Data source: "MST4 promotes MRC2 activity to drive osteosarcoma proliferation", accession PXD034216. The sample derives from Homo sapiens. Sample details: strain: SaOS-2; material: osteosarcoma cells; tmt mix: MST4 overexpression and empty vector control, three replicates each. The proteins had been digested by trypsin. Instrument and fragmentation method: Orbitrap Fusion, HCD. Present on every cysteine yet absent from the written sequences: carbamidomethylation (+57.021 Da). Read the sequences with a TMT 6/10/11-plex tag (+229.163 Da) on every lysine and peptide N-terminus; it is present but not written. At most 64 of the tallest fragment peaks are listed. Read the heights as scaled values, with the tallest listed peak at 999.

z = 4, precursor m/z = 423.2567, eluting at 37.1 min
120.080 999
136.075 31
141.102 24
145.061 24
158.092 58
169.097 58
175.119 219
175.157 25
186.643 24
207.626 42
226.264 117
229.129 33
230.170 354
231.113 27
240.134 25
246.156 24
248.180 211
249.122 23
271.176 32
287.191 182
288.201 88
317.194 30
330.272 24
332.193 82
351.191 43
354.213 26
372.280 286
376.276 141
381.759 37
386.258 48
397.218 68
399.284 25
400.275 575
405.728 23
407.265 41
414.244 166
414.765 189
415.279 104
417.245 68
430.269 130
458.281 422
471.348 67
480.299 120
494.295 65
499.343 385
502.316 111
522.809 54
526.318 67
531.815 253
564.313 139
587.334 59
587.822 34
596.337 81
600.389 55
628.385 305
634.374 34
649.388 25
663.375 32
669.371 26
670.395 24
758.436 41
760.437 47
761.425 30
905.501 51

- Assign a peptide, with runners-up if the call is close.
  {"GIVEFSGKPAAR": 0.99}

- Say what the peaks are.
  imm(F) (120.08) | internal PA-CO (141.10) | internal SG (145.06) | y1-NH3 (158.09) | internal PA (169.10) | y1 (175.12) | y4++ (207.63) | y2-NH3 (229.13) | whole tag (230.17) | internal PAA (240.13) | y2 (246.16) | b1 (287.19) | y3 (317.19) | a2 (372.28) | y5++ (386.26) | y4-NH3 (397.22) | b2 (400.28) | y4 (414.24) | y6++ (414.77) | y7++ (458.28) | a3 (471.35) | b3 (499.34) | internal SGK (502.32) | y8-H2O++ (522.81) | y8++ (531.82) | y9-H2O++ (587.33) | y9-NH3++ (587.82) | y9++ (596.34) | a4 (600.39) | b4 (628.39) | internal FSGK (649.39)